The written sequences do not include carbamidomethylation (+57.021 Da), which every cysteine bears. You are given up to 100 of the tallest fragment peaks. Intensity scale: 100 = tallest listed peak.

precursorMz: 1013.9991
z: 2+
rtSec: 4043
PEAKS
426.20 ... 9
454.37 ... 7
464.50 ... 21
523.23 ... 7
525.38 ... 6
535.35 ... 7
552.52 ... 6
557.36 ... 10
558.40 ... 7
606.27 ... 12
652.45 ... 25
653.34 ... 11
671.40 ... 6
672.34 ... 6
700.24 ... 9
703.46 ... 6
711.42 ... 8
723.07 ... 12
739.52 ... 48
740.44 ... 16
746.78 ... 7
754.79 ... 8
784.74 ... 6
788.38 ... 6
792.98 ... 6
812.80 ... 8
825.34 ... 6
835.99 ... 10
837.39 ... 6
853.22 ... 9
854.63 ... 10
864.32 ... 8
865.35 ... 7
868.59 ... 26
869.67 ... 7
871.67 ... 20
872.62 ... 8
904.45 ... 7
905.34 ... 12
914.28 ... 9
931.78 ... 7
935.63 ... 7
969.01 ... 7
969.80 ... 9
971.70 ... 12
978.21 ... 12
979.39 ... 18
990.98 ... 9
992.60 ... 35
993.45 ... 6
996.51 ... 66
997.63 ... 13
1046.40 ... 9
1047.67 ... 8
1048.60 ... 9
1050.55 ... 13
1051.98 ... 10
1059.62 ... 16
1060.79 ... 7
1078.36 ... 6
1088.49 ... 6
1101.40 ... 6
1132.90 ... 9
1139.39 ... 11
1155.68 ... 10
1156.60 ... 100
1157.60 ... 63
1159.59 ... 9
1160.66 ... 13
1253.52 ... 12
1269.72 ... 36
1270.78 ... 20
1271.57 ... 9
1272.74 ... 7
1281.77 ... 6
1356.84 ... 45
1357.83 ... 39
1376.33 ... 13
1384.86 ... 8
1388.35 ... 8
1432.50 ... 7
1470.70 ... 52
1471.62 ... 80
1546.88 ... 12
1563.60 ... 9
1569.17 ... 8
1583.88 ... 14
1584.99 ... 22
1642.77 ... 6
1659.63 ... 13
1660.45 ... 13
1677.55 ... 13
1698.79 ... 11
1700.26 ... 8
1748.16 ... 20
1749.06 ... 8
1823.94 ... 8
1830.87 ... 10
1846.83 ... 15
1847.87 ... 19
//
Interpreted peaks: y10 at 1156.60 | y9 at 996.51 | y10 iso1 at 1157.60 | y13 at 1470.70 | y7 at 739.52 | y12 at 1356.84 | y12 iso1 at 1357.83 | y11 at 1269.72 | y8 at 868.59 | y6 at 652.45 | y4 at 464.50 | y11 iso1 at 1270.78 | b9 at 871.67 | b18 iso1 at 1847.87 | b18 at 1846.83 | y14 at 1583.88 | y9 iso1 at 997.63 | b15-NH3 at 1546.88 | y15 at 1698.79 | b6 at 557.36 | b9-NH3 at 854.63 | b11 at 1159.59 | y17^2 at 914.28 | b15 at 1563.60 | b5-H2O at 426.20 | b9 iso1 at 872.62 | y8 iso1 at 869.67 | b7 at 671.40
Match: ISGADINSICQESGMLAVR[+6.0201], probability 0.99
Modifications: a heavy SILAC label on R19
Monoisotopic mass: 2025.9919 Da
Precursor mass error: -4.1 ppm
Bonds covered: 13 of 18
Protein match: 26S proteasome regulatory subunit 6B (Psmc4, P54775)
Location: 370-388
Taxon: Mus musculus
Measured neutral mass: 2025.984 Da

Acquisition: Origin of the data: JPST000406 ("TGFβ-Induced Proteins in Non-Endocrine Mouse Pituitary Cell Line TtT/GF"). The origin of the sample is Mus musculus. Conditions of this sample: strain: TtT/GF; material: cultured cells; silac mix: vehicle (light) and TGFβ (heavy); fraction: fraction 3. The digest was prepared with trypsin. What were the spectra measured on? LTQ Orbitrap. Fragment m/z values are accurate only to about 0.5.